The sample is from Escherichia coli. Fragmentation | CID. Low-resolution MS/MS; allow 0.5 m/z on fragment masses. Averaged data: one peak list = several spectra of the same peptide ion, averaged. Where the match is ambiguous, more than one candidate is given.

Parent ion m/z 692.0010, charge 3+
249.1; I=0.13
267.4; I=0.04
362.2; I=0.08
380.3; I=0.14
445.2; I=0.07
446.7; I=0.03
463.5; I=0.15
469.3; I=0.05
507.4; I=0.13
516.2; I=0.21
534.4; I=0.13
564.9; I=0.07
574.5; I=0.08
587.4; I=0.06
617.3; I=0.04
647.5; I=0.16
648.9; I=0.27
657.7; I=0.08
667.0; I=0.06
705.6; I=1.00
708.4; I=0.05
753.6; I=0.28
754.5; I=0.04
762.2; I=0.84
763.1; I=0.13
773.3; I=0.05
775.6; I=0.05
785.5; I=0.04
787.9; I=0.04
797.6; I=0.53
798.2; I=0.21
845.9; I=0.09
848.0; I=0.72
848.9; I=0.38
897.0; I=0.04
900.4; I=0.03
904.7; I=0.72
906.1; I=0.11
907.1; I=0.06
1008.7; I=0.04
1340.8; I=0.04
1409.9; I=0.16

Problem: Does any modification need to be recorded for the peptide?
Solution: No modification to report.

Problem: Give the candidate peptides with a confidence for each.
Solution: EHLTALPALDMEHFMYR [0.99]

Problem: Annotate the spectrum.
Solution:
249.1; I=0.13 [b2-H2O]
267.4; I=0.04 [b2]
362.2; I=0.08 [b3-H2O]
380.3; I=0.14 [b3]
445.2; I=0.07 [none]
446.7; I=0.03 [none]
463.5; I=0.15 [b4-H2O]
469.3; I=0.05 [y3]
507.4; I=0.13 [y7^2]
516.2; I=0.21 [none]
534.4; I=0.13 [b5-H2O]
564.9; I=0.07 [y8^2]
574.5; I=0.08 [none]
587.4; I=0.06 [none]
617.3; I=0.04 [none]
647.5; I=0.16 [b6-H2O]
648.9; I=0.27 [none]
657.7; I=0.08 [none]
667.0; I=0.06 [none]
705.6; I=1.00 [y11^2]
708.4; I=0.05 [none]
753.6; I=0.28 [y5]
754.5; I=0.04 [y5 isotope]
762.2; I=0.84 [y12^2]
763.1; I=0.13 [none]
773.3; I=0.05 [none]
775.6; I=0.05 [none]
785.5; I=0.04 [none]
787.9; I=0.04 [none]
797.6; I=0.53 [y13^2]
798.2; I=0.21 [none]
845.9; I=0.09 [none]
848.0; I=0.72 [y14^2]
848.9; I=0.38 [none]
897.0; I=0.04 [none]
900.4; I=0.03 [none]
904.7; I=0.72 [y15^2]
906.1; I=0.11 [none]
907.1; I=0.06 [none]
1008.7; I=0.04 [none]
1340.8; I=0.04 [none]
1409.9; I=0.16 [y11]